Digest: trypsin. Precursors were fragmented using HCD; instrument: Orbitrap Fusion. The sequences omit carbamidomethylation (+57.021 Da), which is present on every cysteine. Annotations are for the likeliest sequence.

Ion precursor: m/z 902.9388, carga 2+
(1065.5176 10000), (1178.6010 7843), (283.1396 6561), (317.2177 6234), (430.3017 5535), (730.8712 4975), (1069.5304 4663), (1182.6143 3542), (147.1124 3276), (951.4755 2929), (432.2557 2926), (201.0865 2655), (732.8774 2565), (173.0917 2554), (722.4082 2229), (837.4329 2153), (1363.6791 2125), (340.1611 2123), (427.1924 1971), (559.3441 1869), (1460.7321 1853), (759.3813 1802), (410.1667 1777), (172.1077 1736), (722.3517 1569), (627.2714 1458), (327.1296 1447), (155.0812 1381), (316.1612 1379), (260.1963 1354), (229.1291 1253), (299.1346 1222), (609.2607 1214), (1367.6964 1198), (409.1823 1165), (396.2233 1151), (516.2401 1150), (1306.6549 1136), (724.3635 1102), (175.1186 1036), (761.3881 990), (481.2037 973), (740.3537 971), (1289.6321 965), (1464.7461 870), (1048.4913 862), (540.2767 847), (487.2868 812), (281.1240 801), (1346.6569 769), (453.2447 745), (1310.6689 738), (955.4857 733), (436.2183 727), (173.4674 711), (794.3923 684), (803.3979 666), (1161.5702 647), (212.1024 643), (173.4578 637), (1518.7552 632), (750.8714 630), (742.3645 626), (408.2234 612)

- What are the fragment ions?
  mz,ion
1065.52,y9
1178.60,y10
283.14,internal-PGQ
317.22,y3
430.30,y4
730.87,y13^2
147.11,y1
951.48,y8
201.09,b2
173.09,a2
722.41,y6
837.43,y7
1363.68,y12
340.16,internal-GPGQ
559.34,y5
1460.73,y13
759.38,y14^2
722.35,b8-18
627.27,b7
327.13,b4-18
155.08,internal-GP
260.20,y2
299.13,internal-SGPG
609.26,b7-18
396.22,internal-PGQI
1306.65,y11
481.20,b6-18
740.35,b8
1289.63,y11-17
1048.49,y9-17
1346.66,y12-17
1161.57,y10-17
212.10,internal-GPG
750.87,y14-17^2

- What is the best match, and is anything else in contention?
  AESGPGQINNDYELGIK [0.99]

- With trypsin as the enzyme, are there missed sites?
  It has none.

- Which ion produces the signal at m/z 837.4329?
  Ion: y7. m/z: 837.4329. Corresponds to the last 7 residues (DYELGIK), charge 1+.

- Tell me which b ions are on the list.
  b2, b7 and b8.